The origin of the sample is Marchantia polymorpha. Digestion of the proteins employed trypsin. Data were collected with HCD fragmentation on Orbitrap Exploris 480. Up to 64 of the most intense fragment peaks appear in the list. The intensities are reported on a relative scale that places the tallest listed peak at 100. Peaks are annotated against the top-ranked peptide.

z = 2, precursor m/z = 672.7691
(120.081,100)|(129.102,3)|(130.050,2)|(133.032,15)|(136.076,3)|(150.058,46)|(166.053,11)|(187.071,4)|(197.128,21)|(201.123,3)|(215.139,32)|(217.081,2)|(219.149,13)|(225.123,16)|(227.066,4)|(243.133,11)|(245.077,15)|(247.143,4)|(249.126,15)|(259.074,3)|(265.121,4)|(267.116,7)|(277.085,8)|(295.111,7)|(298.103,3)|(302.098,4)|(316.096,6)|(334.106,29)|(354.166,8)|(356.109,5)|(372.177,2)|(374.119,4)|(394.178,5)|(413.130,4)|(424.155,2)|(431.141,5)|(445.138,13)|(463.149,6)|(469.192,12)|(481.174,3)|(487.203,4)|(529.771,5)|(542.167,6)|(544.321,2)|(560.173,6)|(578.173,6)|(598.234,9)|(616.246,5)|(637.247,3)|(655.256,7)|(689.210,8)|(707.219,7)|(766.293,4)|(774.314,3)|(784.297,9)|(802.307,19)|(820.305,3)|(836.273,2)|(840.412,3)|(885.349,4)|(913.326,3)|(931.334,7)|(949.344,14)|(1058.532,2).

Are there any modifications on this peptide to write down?
Yes, namely oxidation on M8.

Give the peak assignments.
| m/z | ion |
|---|---|
| 120.081 | immonium F |
| 150.058 | y1 |
| 187.071 | int(EG) |
| 215.139 | a2 |
| 217.081 | int(ED-CO) |
| 219.149 | int(FV-CO) |
| 225.123 | b2-H2O |
| 227.066 | int(ED-H2O) |
| 243.133 | b2 |
| 245.077 | int(ED) |
| 247.143 | int(FV) |
| 249.126 | y2 |
| 259.074 | int(EM[Oxidation]-H2O) |
| 267.116 | int(M[Oxidation]F-CO) |
| 277.085 | int(EM[Oxidation]) |
| 295.111 | int(M[Oxidation]F) |
| 302.098 | int(DEG) |
| 316.096 | int(GEM[Oxidation]-H2O) |
| 334.106 | int(GEM[Oxidation]) |
| 354.166 | b3-H2O |
| 356.109 | int(EDE-H2O) |
| 372.177 | b3 |
| 374.119 | int(EDE) |
| 394.178 | int(M[Oxidation]FV) |
| 424.155 | int(EM[Oxidation]F) |
| 431.141 | int(EDEG) |
| 463.149 | int(EGEM[Oxidation]) |
| 469.192 | b4-H2O |
| 481.174 | int(GEM[Oxidation]F) |
| 487.203 | b4 |
| 598.234 | b5-H2O |
| 616.246 | b5 |
| 655.256 | b6-H2O |
| 774.314 | a7 |
| 784.297 | b7-H2O |
| 802.307 | b7 |
| 885.349 | b8-CH4SO |
| 931.334 | b8-H2O |
| 949.344 | b8 |

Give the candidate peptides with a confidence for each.
ELEDEGEM[Oxidation]FVM, probability 99%